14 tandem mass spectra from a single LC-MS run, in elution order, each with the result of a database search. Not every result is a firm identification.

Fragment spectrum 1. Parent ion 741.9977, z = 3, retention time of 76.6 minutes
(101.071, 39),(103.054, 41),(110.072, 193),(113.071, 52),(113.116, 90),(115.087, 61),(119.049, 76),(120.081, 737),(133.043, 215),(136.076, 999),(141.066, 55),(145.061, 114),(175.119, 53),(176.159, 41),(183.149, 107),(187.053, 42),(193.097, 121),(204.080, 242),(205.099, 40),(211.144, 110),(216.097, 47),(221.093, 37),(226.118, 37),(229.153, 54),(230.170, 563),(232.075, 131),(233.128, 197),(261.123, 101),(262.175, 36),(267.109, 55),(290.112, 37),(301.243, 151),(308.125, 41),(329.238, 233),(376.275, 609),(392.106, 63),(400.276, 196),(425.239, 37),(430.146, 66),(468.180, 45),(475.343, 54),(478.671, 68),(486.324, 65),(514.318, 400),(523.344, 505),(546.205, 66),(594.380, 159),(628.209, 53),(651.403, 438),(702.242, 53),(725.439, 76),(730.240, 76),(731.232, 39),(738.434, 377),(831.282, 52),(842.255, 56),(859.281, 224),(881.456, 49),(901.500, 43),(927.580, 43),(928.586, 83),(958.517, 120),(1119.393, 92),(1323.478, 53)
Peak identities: 376.275: y1 +K(tmt), 523.344: y2 +F, 262.175: y2(2+), 594.380: y3 +A, 651.403: y4 +G, 738.434: y5 +S, 901.500: y6 +Y, 958.517: y7 +G, 232.075: b2 +C(cam)A, 392.106: b3 +C(cam), 730.240: b6 +SNH, 859.281: b7 +E, 430.146: b7(2+), 478.671: b8(2+) +P, 1119.393: b9 +Y, 1323.478: b11 +FG, 842.255: b7-NH3, 133.043: a1, 204.080: a2, 702.242: a6, 831.282: a7, 145.061: internal-SG, 193.097: internal-GY-CO, 205.099: internal-FG, 216.097: internal-SGA, 221.093: internal-GY, 233.128: internal-PY-CO, 261.123: internal-PY, 267.109: internal-HE, 290.112: internal-GYS-H2O, 308.125: internal-GYS, 468.180: internal-SNHE, 110.072: imm. H, 120.081: imm. F, 136.076: imm. Y, 230.170: cleaved tag
Putative peptide: C(cam)AC(cam)SNHEPYFGYSGAFK(tmt)
ID confidence: 99%
Formula: C96[13C]4H139N24[15N]O29S2; Precursor mass error: -0.2 ppm

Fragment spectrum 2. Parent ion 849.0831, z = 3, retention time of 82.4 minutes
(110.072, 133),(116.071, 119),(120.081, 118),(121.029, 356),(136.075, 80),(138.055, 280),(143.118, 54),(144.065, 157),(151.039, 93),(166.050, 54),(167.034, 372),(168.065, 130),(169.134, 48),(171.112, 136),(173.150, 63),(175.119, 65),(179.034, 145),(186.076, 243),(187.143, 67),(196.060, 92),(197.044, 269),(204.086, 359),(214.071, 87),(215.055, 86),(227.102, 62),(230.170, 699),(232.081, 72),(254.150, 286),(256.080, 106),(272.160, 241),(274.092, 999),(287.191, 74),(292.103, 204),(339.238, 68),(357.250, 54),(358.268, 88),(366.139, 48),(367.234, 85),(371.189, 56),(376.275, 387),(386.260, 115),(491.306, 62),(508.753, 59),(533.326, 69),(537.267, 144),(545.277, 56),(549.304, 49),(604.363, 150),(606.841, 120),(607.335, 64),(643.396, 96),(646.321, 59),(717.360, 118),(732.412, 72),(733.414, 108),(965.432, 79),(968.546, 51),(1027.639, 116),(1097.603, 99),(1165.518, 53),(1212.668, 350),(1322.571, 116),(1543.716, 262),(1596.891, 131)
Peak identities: 376.275: y1 +K(tmt), 604.363: y3 +NN, 732.412: y4 +Q, 371.189: b5(2+), 508.753: b7(2+) +FQ, 537.267: b8(2+) +G, 358.268: y1-H2O, 110.072: imm. H, 120.081: imm. F, 230.170: cleaved tag, 733.414: y4 isotope
Putative peptide: (tmt)-EGSHTFQGMFGC(cam)ELQNNK(tmt) at M+3
ID confidence: 65%

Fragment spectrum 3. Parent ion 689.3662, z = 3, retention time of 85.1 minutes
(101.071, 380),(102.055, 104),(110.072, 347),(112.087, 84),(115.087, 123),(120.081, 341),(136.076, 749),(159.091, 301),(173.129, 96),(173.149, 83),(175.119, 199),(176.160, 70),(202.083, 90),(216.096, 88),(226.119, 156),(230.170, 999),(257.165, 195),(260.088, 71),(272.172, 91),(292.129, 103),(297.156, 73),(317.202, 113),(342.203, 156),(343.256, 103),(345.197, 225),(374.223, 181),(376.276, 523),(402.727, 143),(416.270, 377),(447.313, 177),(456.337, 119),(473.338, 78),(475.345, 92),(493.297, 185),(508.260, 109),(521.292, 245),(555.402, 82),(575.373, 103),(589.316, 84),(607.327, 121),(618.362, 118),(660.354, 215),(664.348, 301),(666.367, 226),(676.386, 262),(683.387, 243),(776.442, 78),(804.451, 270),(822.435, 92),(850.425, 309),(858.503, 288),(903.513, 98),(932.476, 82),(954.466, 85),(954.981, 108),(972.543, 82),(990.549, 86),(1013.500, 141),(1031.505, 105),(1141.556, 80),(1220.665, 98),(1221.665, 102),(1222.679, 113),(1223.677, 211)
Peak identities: 175.119: y1 +R, 272.172: y2 +P, 683.387: y6, 342.203: y6(2+), 345.197: b1 +(tmt)-D, 508.260: b2 +Y, 607.327: b3 +V, 664.348: b4 +G, 850.425: b5 +W, 1013.500: b6 +Y, 1141.556: b7 +Q, 666.367: y6-NH3, 589.316: b3-H2O, 317.202: a1, 822.435: a5, 101.071: imm. Q, 112.087: imm. R-NH3, 136.076: imm. Y, 159.091: imm. W, 230.170: cleaved tag
Putative peptide: (tmt)-DYVGWYQQLPGTRPR at M+1
ID confidence: 99%
Formula: C92[13C]4H142N25[15N]O25

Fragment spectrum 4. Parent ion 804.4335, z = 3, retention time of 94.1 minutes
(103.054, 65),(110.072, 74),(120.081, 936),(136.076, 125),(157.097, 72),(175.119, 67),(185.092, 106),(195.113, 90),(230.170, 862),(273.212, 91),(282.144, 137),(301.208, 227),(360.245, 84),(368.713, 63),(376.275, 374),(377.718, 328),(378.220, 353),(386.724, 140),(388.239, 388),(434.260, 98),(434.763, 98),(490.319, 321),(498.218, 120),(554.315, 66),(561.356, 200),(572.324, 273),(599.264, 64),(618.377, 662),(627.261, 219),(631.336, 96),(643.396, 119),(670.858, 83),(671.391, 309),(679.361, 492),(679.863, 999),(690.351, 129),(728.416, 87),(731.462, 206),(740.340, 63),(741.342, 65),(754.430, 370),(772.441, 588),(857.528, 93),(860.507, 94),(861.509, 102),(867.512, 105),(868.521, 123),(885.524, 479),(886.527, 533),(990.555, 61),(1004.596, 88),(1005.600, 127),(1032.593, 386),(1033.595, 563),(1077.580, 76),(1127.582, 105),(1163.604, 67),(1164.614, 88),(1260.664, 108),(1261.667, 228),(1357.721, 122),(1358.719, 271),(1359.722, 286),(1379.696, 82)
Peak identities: -
Putative peptide: no confident match

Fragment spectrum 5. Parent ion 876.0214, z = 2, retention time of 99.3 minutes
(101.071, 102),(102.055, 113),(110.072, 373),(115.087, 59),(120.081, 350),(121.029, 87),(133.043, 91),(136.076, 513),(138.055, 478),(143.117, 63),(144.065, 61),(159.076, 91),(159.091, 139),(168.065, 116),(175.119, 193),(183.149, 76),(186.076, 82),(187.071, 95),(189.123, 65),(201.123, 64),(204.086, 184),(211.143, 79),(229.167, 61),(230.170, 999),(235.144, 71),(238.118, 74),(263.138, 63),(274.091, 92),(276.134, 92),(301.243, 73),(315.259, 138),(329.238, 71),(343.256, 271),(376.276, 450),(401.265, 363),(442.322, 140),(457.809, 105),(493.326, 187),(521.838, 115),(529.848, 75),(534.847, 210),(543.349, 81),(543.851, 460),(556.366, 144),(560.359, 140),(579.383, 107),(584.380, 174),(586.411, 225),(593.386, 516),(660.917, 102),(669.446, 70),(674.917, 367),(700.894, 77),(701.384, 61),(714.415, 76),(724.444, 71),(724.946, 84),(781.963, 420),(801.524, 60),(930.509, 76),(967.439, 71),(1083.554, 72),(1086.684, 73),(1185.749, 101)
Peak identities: 376.276: y1 +K(tmt), 586.411: y3 +PL, 343.256: b1 +(tmt)-L, 442.322: b2 +V, 556.366: b3 +N, 669.446: b4 +I, 315.259: a1, 136.076: imm. Y, 230.170: cleaved tag
Putative peptide: (tmt)-LVNIYNSMPLK(tmt) at M+1
ID confidence: 98%
Formula: C75[13C]8H138N16[15N]2O20S

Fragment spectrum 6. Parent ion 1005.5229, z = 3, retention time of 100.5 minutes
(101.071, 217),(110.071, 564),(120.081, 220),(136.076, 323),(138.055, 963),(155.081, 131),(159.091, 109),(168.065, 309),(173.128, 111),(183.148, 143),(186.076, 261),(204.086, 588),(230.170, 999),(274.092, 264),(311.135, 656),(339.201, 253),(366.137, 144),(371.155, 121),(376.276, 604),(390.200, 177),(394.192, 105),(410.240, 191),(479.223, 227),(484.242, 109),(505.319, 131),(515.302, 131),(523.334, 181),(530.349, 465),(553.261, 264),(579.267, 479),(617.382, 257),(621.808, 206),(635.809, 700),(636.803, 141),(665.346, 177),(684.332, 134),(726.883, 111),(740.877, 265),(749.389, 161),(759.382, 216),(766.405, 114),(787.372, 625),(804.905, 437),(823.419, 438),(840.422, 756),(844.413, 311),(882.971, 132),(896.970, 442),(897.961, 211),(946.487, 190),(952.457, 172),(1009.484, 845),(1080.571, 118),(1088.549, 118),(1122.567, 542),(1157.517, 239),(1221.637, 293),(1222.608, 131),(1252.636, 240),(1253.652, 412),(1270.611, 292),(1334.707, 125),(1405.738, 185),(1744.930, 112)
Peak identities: 376.276: y1 +K(tmt), 505.319: y2 +E, 665.346: y3 +C(cam), 766.405: y4 +T, 823.419: y5 +G, 952.457: y6 +E, 1009.484: y7 +G, 1122.567: y8 +L, 1221.637: y9 +V, 1334.707: y10 +L, 1405.738: y11 +A, 390.200: b1 +(tmt)-C(cam), 553.261: b2 +Y, 787.372: b4 +PH, 394.192: b4(2+), 1157.517: b8, 579.267: b8(2+), 1270.611: b9 +L, 635.809: b9(2+), 684.332: b10(2+) +P, 740.877: b11(2+) +L, 804.905: b12(2+) +Q, 840.422: b13(2+) +A, 896.970: b14(2+) +L, 759.382: a4, 155.081: internal-PG, 339.201: internal-PLQ, 371.155: internal-PGSE, 410.240: internal-PLQA, 484.242: internal-PGSEL, 101.071: imm. Q, 110.071: imm. H, 136.076: imm. Y, 230.170: cleaved tag
Putative peptide: (tmt)-C(cam)YPHPGSELPLQALVLGEGTC(cam)EK(tmt) at M+1
ID confidence: 99%
Formula: C127[13C]8H215N31[15N]2O40S2

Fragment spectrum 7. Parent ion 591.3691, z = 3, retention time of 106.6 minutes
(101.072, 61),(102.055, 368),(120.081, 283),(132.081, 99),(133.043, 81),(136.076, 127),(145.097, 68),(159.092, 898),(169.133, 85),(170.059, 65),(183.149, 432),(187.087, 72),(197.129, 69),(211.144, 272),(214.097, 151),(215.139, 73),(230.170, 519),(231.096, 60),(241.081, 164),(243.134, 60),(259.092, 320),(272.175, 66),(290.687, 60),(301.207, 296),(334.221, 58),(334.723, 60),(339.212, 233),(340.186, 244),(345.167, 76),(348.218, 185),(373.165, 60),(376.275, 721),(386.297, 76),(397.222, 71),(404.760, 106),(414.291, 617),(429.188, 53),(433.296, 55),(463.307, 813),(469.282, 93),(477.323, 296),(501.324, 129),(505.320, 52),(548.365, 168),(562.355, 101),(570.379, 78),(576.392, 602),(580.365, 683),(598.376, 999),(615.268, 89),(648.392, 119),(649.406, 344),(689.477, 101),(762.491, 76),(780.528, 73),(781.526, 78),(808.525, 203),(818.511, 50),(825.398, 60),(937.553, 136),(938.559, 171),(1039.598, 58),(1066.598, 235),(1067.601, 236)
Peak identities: 376.275: y1 +K(tmt), 463.307: y2 +S, 576.392: y3 +I, 301.207: b1 +(tmt)-A, 414.291: b2 +L, 598.376: b4 +PS, 937.553: b7 +PIE, 580.365: b4-H2O, 386.297: a2, 570.379: a4, 340.186: internal-PIE, 102.055: imm. E, 230.170: cleaved tag, 938.559: b7 isotope
Putative peptide: (tmt)-ALPSPIERTISK(tmt) at M+2
ID confidence: 99%
Formula: C74[13C]8H142N18[15N]2O22

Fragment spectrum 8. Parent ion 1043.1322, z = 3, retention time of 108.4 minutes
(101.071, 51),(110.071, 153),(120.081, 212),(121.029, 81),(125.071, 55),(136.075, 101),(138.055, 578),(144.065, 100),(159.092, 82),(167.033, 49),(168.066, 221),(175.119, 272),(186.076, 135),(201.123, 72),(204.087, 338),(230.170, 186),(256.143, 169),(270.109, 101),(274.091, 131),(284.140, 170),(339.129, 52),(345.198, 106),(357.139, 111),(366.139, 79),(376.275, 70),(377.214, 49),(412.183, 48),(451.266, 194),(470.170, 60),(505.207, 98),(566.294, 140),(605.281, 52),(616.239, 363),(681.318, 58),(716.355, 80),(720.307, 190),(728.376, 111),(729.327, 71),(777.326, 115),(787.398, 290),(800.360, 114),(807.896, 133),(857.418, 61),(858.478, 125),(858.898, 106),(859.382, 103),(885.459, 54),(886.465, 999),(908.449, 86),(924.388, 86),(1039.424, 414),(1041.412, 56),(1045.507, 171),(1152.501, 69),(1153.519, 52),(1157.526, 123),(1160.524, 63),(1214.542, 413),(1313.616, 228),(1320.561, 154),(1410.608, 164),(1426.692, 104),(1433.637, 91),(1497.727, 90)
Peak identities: 175.119: y1 +R, 451.266: y3 +LY, 566.294: y4 +D, 681.318: y5 +D, 908.449: y7 +NL, 1045.507: y8 +H, 1160.524: y9 +D, 1320.561: y10 +C(cam), 1433.637: y11 +I, 858.898: y13(2+) +PW, 345.198: b1 +(tmt)-D, 605.281: b3 +ME, 720.307: b4 +D, 777.326: b5 +G, 924.388: b6 +F, 1039.424: b7 +D, 1152.501: b8 +I, 1410.608: b11 +SGN, 1214.542: b19-H2O(2+), 110.071: imm. H, 120.081: imm. F, 136.075: imm. Y, 159.092: imm. W, 230.170: cleaved tag
Putative peptide: (tmt)-DMEDGFDISGNPWIC(cam)DHNLDDLYR at M+1
ID confidence: 99%
Formula: C132[13C]4H197N34[15N]O46S2

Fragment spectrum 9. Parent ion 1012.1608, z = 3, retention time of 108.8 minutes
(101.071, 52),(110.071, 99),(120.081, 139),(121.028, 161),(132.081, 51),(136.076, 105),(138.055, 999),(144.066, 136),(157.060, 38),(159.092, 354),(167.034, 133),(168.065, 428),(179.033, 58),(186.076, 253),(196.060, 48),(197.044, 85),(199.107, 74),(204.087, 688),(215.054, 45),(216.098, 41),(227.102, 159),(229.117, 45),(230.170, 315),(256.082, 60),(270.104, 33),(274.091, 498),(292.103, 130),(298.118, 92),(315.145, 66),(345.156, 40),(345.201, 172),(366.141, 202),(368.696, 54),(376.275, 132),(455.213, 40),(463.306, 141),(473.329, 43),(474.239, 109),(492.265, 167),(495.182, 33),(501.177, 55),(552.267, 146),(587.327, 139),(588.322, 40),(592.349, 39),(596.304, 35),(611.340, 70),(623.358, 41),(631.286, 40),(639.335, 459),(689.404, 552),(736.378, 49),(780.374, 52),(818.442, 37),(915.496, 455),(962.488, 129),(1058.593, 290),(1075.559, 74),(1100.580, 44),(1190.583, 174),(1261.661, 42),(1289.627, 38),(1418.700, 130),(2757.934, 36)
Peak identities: 376.275: y1 +K(tmt), 463.306: y2 +S, 592.349: y3 +E, 689.404: y4 +P, 818.442: y5 +E, 915.496: y6 +P, 1100.580: y8 +GQ, 345.201: b1 +(tmt)-D, 492.265: b2 +F, 639.335: b3 +F, 736.378: b4 +P, 962.488: b6 +PE, 1075.559: b7 +I, 1190.583: b8 +D, 1418.700: b10 +VE, 611.340: a3, 455.213: internal-PEID, 552.267: internal-PPEID, 101.071: imm. Q, 120.081: imm. F, 159.092: imm. W, 230.170: cleaved tag
Putative peptide: (tmt)-DFFPPEIDVEWQSN(deam)GQPEPESK(tmt)
ID confidence: 80%
Also possible: (tmt)-DFFPPEIDVEWQ(deam)SNGQPEPESK(tmt), 5%

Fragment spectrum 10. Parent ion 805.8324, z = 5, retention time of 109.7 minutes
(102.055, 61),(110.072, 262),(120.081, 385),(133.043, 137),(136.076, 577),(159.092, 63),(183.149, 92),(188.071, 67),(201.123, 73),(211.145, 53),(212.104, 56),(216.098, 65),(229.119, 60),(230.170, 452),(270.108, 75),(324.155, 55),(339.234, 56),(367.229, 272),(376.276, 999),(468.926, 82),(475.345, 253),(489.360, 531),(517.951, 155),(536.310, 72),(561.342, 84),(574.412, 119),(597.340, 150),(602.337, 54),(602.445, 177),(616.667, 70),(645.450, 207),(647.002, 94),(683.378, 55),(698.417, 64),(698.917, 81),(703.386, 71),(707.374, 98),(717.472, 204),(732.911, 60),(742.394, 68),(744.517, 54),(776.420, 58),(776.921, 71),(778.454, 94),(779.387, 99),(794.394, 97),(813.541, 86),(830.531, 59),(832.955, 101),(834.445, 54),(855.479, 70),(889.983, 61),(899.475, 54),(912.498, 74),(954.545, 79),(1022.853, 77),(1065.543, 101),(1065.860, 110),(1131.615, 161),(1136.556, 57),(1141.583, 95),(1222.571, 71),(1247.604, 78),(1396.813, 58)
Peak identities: 376.276: y1 +K(tmt), 489.360: y2 +L, 602.445: y3 +L, 717.472: y4 +D, 698.417: y10(2+), 367.229: b1 +(tmt)-H, 779.387: b5, 597.340: b7(2+) +GK(tmt), 468.926: b9(3+) +PN, 776.420: b10(2+) +F, 517.951: b10(3+), 832.955: b11(2+) +L, 889.983: b12(2+) +N, 647.002: b13(3+) +C(cam), 339.234: a1, 201.123: internal-ID-CO, 212.104: internal-PN, 229.119: internal-ID, 324.155: internal-PPE, 102.055: imm. E, 110.072: imm. H, 120.081: imm. F, 133.043: imm. C(cam), 136.076: imm. Y, 230.170: cleaved tag, 698.917: y10(2+) isotope, 776.921: b10(2+) isotope
Putative peptide: (tmt)-HPAEN(deam)GK(tmt)PNFLNC(cam)YVSGFHPPEIEIDLLK(tmt) at M+1
ID confidence: 90%
Formula: C176[13C]12H286N41[15N]3O51S

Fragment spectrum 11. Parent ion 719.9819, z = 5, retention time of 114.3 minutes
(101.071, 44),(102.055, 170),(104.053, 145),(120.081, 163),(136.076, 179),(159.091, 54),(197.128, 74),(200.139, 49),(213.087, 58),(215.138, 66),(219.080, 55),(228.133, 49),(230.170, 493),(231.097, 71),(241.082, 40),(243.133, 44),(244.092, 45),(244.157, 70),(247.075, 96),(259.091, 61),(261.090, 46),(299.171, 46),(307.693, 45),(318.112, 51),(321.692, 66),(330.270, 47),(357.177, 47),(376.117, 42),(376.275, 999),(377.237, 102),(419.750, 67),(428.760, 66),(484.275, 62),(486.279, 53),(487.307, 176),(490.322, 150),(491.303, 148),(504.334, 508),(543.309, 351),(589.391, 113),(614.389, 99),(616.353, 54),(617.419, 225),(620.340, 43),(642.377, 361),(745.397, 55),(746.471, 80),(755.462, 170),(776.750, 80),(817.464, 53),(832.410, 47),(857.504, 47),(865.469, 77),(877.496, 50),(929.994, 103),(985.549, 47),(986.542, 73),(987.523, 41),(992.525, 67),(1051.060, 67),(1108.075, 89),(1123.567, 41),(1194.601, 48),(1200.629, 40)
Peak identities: 376.275: y1 +K(tmt), 504.334: y2 +Q, 617.419: y3 +L, 746.471: y4 +E, 877.496: y5 +M, 992.525: y6 +D, 1123.567: y7 +M, 1194.601: y8 +A, 486.279: b3 +(tmt)-AGQ, 543.309: b4 +G, 642.377: b5 +V, 755.462: b6 +L, 985.549: b8 +TE, 865.469: b12(2+), 929.994: b13(2+) +E, 986.542: b14(2+) +L, 1051.060: b15(2+) +E, 1108.075: b16(2+) +N, 487.307: y2-NH3, 244.157: y2-NH3(2+), 197.128: internal-LT-H2O, 200.139: internal-NL-CO, 213.087: internal-TE-H2O, 215.138: internal-LT, 219.080: internal-MD-CO, 228.133: internal-NL, 231.097: internal-TE, 241.082: internal-EE-H2O, 243.133: internal-EL, 244.092: internal-EN, 247.075: internal-MD, 259.091: internal-EE, 261.090: internal-ME, 299.171: internal-NLA, 318.112: internal-AMD, 357.177: internal-LEN, 376.117: internal-DME, 616.353: internal-EEK(tmt), 745.397: internal-EEEK(tmt), 101.071: imm. Q, 102.055: imm. E, 104.053: imm. M, 230.170: cleaved tag
Putative peptide: (tmt)-AGQGVLTEEEEK(tmt)ELENLAAMDMELQK(tmt) at M+3
ID confidence: 98%
Formula: C145[13C]12H261N34[15N]3O53S2

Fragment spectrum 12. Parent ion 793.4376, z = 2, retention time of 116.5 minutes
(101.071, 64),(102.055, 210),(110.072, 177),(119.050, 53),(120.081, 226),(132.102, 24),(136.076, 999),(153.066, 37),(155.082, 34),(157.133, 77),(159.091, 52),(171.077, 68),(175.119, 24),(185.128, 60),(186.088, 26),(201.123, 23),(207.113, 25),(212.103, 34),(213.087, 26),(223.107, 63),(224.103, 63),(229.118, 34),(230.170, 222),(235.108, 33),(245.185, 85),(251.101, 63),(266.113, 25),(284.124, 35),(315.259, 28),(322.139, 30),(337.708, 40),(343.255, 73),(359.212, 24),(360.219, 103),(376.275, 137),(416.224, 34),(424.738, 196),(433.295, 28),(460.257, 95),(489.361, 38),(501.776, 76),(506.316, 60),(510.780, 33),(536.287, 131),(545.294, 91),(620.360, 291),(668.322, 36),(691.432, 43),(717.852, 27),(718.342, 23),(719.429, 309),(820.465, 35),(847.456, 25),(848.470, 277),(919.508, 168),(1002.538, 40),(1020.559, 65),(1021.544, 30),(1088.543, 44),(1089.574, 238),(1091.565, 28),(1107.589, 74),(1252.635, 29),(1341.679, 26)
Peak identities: 132.102: y1 +L, 245.185: y2 +L, 343.255: b1 +(tmt)-L, 506.316: b2 +Y, 620.360: b3 +N, 719.429: b4 +V, 848.470: b5 +E, 919.508: b6 +A, 1020.559: b7 +T, 1107.589: b8 +S, 1341.679: b10 +YA, 1002.538: b7-H2O, 1089.574: b8-H2O, 1252.635: b9-H2O, 315.259: a1, 691.432: a4, 157.133: internal-AL-CO, 185.128: internal-AL, 201.123: internal-VE-CO, 207.113: internal-YA-CO, 223.107: internal-SY-CO, 229.118: internal-VE, 235.108: internal-YA, 251.101: internal-SY, 322.139: internal-SYA, 102.055: imm. E, 136.076: imm. Y, 230.170: cleaved tag
Putative peptide: (tmt)-LYNVEATSYALL
ID confidence: 99%
Formula: C71[13C]4H117N14[15N]O22; Precursor mass error: +0.3 ppm

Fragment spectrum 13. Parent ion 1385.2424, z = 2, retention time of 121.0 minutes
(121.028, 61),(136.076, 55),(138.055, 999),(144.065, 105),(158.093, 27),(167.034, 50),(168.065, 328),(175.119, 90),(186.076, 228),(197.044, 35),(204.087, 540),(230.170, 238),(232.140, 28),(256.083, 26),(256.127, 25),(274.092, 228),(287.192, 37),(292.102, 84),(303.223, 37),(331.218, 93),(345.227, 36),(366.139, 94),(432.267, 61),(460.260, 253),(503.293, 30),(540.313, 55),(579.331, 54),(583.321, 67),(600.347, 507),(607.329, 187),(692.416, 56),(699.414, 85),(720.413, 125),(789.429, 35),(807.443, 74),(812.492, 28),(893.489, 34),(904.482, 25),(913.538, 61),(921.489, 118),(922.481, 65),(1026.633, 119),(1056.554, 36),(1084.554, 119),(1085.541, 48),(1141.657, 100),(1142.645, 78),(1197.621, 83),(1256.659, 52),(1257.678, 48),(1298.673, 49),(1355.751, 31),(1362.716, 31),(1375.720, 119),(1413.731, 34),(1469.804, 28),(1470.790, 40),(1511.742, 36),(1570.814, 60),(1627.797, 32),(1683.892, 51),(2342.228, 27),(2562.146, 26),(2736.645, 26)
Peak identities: 175.119: y1 +R, 232.140: y2 +G, 345.227: y3 +L, 503.293: y5 +GT, 600.347: y6 +P, 699.414: y7 +V, 812.492: y8 +L, 913.538: y9 +T, 1026.633: y10 +I, 1141.657: y11 +D, 1355.751: y13 +VD, 1469.804: y14 +N, 331.218: b1 +(tmt)-T, 460.260: b2 +E, 607.329: b3 +F, 720.413: b4 +L, 807.443: b5 +S, 921.489: b6 +N, 1084.554: b7 +Y, 1197.621: b8 +L, 1298.673: b9 +T, 158.093: y1-NH3, 583.321: y6-NH3, 789.429: b5-H2O, 303.223: a1, 432.267: a2, 579.331: a3, 692.416: a4, 893.489: a6, 1056.554: a7, 1375.720: precursor-NH3(2+), 256.127: internal-PGT, 136.076: imm. Y, 230.170: cleaved tag
Putative peptide: (tmt)-TEFLSNYLTNVDDITLVPGTLGR at M+2
ID confidence: 85%
Also possible: (tmt)-TEFLSNYLTN(deam)VDDITLVPGTLGR at M+1, 15%
The extra dalton could be deamidation or an isotope peak.
Formula: C121[13C]4H200N29[15N]O40

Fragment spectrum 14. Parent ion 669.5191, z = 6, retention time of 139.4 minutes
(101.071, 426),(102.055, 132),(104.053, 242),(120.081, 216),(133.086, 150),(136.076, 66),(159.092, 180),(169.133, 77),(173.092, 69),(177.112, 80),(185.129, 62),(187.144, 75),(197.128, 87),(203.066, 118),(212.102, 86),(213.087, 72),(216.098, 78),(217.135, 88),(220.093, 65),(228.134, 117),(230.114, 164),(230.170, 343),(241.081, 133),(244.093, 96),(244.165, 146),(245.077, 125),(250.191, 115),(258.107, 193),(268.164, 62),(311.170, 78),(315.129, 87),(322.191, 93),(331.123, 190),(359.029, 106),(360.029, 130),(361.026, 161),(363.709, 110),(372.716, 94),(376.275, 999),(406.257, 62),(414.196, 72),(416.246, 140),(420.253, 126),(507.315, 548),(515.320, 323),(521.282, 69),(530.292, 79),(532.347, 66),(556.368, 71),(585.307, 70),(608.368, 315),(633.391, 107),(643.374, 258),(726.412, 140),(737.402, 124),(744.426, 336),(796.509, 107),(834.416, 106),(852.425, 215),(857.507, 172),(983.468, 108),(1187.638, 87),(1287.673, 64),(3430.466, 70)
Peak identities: 376.275: y1 +K(tmt), 507.315: y2 +M, 608.368: y3 +T, 737.402: y4 +E, 852.425: y5 +D, 416.246: b1 +(tmt)-W, 515.320: b2 +V, 643.374: b3 +Q, 744.426: b4 +T, 857.507: b5 +L, 1187.638: b8 +SDQ, 834.416: y5-H2O, 726.412: b4-H2O, 173.092: internal-TA, 185.129: internal-AL, 203.066: internal-SD, 212.102: internal-QT-H2O, 216.098: internal-NT, 228.134: internal-VQ, 230.114: internal-QT, 244.093: internal-DQ, 245.077: internal-DE, 258.107: internal-QE, 315.129: internal-QEG, 331.123: internal-SDQ, 414.196: internal-VQEG, 101.071: imm. Q, 102.055: imm. E, 104.053: imm. M, 159.092: imm. W, 230.170: cleaved tag
Putative peptide: (tmt)-WVQTLSDQVQEGVLNTQVTQELTALM(ox)DETMK(tmt) at M+2
ID confidence: 80%

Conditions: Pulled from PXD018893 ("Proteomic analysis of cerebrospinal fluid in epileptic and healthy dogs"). The analysed material came from Canis lupus familiaris. Recorded for this sample: material: cerebrospinal fluid. Proteolysis was carried out with trypsin. The mass spectrometer used for acquisition was Q Exactive Plus.